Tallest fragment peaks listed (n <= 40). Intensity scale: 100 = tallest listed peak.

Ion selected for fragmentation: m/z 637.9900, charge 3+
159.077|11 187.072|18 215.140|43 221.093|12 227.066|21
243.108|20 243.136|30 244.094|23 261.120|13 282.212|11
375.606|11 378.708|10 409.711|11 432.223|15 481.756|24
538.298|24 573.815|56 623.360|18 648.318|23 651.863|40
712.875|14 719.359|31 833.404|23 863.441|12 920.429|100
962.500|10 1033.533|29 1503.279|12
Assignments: y(2)+ = 261.120, b(8)+ = 863.441, b(8)++ = 432.223, b(9)+ = 962.500, b(9)++ = 481.756, b(10)++ = 538.298, b(11)++ = 573.815, b(12)++ = 623.360, b(13)++ = 651.863, y(2)-H2O+ = 243.108, y(2)-NH3+ = 244.094
Hits:
* TPDKVNHAVLAVGYGEQN: 90%
Theoretical neutral mass: 1910.9486 Da
Explained intensity: 38%
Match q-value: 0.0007
From protein: Pro-cathepsin H (Ctsh, P49935)
Species: Mus musculus
Residues whose order the peaks leave open: T1-A8, Y14-E16, Q17-N18

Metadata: Source organism: Mus musculus. Proteolysis: trypsin. Fragmentation: HCD; instrument: Orbitrap Exploris 480.